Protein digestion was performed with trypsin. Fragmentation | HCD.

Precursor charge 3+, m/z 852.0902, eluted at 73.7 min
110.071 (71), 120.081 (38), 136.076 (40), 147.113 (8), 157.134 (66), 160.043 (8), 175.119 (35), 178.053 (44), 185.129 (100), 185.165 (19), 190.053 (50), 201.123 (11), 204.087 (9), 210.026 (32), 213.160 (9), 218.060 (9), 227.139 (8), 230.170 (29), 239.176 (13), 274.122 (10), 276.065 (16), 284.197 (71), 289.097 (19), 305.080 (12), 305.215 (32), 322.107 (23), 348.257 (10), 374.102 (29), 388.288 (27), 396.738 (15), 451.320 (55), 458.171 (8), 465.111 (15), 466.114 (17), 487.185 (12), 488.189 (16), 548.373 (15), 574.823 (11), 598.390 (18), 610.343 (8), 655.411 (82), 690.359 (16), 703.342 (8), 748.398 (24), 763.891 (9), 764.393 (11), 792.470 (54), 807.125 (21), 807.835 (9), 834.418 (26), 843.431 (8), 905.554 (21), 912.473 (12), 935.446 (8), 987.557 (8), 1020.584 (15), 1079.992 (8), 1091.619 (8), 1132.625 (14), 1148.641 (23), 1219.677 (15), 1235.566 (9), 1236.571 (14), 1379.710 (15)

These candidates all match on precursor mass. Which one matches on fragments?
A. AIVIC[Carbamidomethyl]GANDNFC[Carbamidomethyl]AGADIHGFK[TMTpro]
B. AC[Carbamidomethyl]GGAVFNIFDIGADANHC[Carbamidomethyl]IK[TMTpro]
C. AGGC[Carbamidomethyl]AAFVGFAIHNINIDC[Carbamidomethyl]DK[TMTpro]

Pick A, AIVIC[Carbamidomethyl]GANDNFC[Carbamidomethyl]AGADIHGFK[TMTpro]. Totals of matched b and y ions: 18 for A, 2 for B and 2 for C.

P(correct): 99%
Peak annotations: 185.13 b_2, 655.41 y_3, 110.07 immonium H, 284.20 b_3, 157.13 a_2, 451.32 y_1, 792.47 y_4, 120.08 immonium F, 305.22 cleaved tag, 1148.64 y_8, 905.55 y_5, 289.10 C[Carbamidomethyl]GA internal, 185.17 IV-CO internal, 598.39 y_2, 690.36 y_10++, 1379.71 y_10, 1219.68 y_9, 396.74 y_4++, 1020.58 y_6, 764.39 y_11++ isotope, 574.82 y_8++, 274.12 IC[Carbamidomethyl] internal, 213.16 IV internal, 218.06 C[Carbamidomethyl]G internal, 763.89 y_11++, 935.45 y_14++, 1091.62 y_7, 610.34 y_9++